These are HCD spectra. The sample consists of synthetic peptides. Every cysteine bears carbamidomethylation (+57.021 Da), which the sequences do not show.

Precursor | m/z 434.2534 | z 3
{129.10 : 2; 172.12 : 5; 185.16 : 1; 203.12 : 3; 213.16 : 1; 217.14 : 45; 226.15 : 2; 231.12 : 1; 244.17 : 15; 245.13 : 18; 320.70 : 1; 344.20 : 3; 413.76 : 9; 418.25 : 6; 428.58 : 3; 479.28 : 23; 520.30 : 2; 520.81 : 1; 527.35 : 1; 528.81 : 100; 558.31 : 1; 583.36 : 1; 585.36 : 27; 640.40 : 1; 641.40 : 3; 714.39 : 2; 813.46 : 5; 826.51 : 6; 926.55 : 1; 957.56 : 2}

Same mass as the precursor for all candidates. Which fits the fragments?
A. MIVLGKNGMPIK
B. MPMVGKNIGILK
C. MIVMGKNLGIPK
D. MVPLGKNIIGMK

The answer is C.

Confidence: confident
Peaks accounted for: y1-H2O (129.10); internal IV-CO (185.16); internal VM-CO (203.12); internal IV (213.16); a2 (217.14); y2-H2O (226.15); internal VM (231.12); y2 (244.17); b2 (245.13); b3 (344.20); y8++ (413.76); precursor-NH3+++ (428.58); y9++ (479.28); y5 (527.35); y10++ (528.81); y11++ (585.36); y6 (641.40); y8 (826.51); y9 (957.56)